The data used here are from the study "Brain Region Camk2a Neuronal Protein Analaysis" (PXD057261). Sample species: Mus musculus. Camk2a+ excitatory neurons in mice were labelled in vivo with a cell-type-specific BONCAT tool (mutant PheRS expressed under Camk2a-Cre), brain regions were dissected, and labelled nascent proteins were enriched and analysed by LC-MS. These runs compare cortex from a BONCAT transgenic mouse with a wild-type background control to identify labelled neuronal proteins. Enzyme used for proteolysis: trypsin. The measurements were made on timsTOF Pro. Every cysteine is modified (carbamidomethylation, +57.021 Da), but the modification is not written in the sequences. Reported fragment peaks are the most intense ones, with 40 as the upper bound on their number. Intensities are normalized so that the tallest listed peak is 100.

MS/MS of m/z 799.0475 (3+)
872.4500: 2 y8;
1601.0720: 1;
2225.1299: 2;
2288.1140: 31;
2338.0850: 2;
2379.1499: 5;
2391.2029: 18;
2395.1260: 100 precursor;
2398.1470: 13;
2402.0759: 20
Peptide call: KM[+31.9898]EEVCGGDKPFLAPNDLQSK
Chance of being right: 30%
Precursor neutral mass: 2394.121 Da